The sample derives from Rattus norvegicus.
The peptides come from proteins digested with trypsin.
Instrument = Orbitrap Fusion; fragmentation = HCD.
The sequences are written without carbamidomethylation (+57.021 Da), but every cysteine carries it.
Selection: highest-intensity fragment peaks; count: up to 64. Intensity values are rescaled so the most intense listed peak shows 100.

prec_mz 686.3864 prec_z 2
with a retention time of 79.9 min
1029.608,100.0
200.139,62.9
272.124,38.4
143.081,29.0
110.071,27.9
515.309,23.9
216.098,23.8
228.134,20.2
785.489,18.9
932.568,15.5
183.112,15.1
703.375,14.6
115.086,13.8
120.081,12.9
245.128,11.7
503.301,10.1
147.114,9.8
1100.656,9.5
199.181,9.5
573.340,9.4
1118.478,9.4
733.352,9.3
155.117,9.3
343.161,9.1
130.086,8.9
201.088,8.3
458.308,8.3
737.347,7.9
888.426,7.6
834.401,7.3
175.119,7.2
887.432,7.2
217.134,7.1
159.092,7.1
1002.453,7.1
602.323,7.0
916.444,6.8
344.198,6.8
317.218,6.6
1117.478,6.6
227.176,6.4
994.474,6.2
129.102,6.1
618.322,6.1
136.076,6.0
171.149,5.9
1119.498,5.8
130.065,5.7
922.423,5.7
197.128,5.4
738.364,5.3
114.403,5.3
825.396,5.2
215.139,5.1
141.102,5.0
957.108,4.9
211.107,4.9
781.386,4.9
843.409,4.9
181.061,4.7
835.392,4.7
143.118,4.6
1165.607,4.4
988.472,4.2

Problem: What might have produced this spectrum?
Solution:
1) AAEAPFVIDAVIR, probability 99%

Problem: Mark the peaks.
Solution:
a2	115.086
immonium F	120.081
b2	143.081
y1	175.119
b3	272.124
b4	343.161
internal PFV	344.198
y4	458.308
y9^2	515.309
y5	573.340
y7	785.489
y9	1029.608
y10	1100.656